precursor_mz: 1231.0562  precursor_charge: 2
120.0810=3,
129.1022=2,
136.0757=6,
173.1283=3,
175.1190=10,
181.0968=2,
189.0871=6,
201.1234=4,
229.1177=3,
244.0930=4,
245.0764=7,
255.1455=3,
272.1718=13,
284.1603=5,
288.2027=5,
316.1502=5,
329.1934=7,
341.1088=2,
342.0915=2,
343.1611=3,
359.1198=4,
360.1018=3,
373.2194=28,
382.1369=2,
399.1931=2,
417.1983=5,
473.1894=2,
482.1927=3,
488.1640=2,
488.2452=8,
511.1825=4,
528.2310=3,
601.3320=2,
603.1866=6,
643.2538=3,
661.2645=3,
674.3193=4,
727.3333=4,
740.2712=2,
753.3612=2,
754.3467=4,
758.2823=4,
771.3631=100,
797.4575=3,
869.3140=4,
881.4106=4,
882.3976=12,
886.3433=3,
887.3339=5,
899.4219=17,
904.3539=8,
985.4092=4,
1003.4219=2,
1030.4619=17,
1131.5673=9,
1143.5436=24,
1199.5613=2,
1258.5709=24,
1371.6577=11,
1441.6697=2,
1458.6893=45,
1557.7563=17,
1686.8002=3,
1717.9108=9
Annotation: y1 +R = 175.1190, y2 +P = 272.1718, y3 +T = 373.2194, y4 +D = 488.2452, y7 +PGE = 771.3631, y8 +Q = 899.4219, y9 +M = 1030.4619, y10 +L = 1143.5436, y11 +D = 1258.5709, y12 +L = 1371.6577, y13 +S = 1458.6893, y14 +V = 1557.7563, y15 +E = 1686.8002, b2 +TS = 189.0871, b4 +LD = 417.1983, b6 +ED = 661.2645, b8 +NE = 904.3539, b9 +V = 1003.4219, y2-NH3 = 255.1455, y8-H2O = 881.4106, y8-NH3 = 882.3976, y13-NH3 = 1441.6697, b3-H2O = 284.1603, b5-H2O = 528.2310, b6-H2O = 643.2538, b7-NH3 = 758.2823, b8-H2O = 886.3433, b8-NH3 = 887.3339, b9-H2O = 985.4092, internal-SL-CO = 173.1283, internal-SL = 201.1234, internal-LD = 229.1177, internal-NE = 244.0930, internal-DE = 245.0764, internal-SLD = 316.1502, internal-EDN-H2O = 341.1088, internal-DED-H2O = 342.0915, internal-NEV = 343.1611, internal-EDN = 359.1198, internal-DED = 360.1018, internal-LDED = 473.1894, internal-EDNE = 488.1640
Candidate: TSLDEDNEVSLDLMQPGEDTPR
Reliability: 0.99
Chemical formula: C100H161N27O43S
Calculated monoisotopic mass: 2460.0962 Da
Precursor mass error: +0.7 ppm
Matched intensity: 83%
Observed mass: 2460.098 Da
Order not shown by the fragments: T1-S2, L3-D4, E5-D6, P16-E18

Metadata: The study covers Spodoptera frugiperda and Trichoplusia ni. Sample conditions: strain: Sf21; material: cells; extract: tryptic peptides, high pH reversed-phase prefractionated; method: MaxQuant Andromeda peak list, HCD FTMS. Proteolysis was carried out with trypsin. Fragment m/z values are singly charged equivalents where a charge could be assigned, and as recorded otherwise.